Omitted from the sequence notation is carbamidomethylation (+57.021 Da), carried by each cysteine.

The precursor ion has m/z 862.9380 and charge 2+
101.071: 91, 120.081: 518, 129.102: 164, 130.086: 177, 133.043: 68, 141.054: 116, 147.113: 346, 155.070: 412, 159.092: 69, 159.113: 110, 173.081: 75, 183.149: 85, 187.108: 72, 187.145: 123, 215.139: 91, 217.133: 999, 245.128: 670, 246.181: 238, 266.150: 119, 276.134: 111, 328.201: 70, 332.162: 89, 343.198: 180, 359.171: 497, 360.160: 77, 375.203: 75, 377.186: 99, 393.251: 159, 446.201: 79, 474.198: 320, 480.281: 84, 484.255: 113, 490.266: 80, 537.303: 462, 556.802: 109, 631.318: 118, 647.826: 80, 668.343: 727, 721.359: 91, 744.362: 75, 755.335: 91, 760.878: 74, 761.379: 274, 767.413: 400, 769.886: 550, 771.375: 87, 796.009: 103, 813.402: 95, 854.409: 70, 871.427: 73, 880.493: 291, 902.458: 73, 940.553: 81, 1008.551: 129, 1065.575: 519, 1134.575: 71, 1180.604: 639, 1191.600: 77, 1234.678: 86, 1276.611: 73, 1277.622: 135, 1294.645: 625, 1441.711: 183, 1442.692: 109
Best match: VSPFNN(deam)GQLVMGSFVK
Reliability: 99%
Not ruled out: none
Modifications: deamidation on N6
Monoisotopic mass: 1723.8603 Da
Explained intensity: 76%
Bond coverage: 15 of 15
Source protein: Testis anion transporter 1 (SLC26A8, Q96RN1)
Position in protein: 164-179
Precursor neutral mass: 1723.861 Da
Order taken from the database: none
Fragment ions:
217.133: internal-PF-CO
668.343: y6
245.128: internal-PF
1180.604: y11
1294.645: y12
769.886: y14 2+
1065.575: y10
120.081: imm. F
359.171: internal-PFN
537.303: y5
767.413: y7
147.113: y1
474.198: internal-PFNN(deam)
880.493: y8
761.379: y14-NH3 2+
246.181: y2
1441.711: y13
130.086: y1-NH3
129.102: y1-H2O
393.251: y3
1277.622: y12-NH3
1008.551: y9
266.150: b3-H2O
159.113: a2
813.402: y15 2+
721.359: y13 2+
101.071: imm. Q
332.162: internal-SPF
480.281: y4
647.826: y12 2+
446.201: internal-SPFN
760.878: y14-H2O 2+
187.108: b2

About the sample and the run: Sample: Homo sapiens. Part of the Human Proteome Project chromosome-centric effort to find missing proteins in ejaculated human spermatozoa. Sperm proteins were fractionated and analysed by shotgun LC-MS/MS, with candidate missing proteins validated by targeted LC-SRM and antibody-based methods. Proteins were digested with trypsin. Note that fragmentation was by HCD.